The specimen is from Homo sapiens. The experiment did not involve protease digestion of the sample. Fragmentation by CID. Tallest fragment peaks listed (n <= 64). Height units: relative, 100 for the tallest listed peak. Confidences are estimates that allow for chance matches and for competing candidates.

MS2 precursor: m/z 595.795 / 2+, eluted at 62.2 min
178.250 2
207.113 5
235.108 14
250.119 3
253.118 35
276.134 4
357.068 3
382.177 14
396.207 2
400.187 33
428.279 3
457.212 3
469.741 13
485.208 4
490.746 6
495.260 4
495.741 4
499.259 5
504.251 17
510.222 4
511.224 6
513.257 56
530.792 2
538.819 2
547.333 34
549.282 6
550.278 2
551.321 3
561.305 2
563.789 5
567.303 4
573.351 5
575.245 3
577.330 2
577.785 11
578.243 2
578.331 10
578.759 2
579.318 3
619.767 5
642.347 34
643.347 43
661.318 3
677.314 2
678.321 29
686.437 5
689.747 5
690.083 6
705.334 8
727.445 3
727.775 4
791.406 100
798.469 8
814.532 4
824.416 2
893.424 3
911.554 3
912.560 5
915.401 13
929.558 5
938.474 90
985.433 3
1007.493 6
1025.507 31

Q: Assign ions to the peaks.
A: 235.108 = y2-H2O, 253.118 = y2, 382.177 = y3-H2O, 396.207 = b6^2+, 400.187 = y3, 469.741 = b7^2+, 495.260 = y4-H2O, 504.251 = b8-H2O^2+, 513.257 = b8^2+, 549.282 = b4, 678.321 = b5, 791.406 = b6, 938.474 = b7, 1007.493 = b8-H2O, 1025.507 = b8

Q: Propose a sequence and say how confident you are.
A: RYTQEIFSF
Confidence: very strong
Other candidates: nothing close

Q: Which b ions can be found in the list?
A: b4, b5, b6, b7 and b8.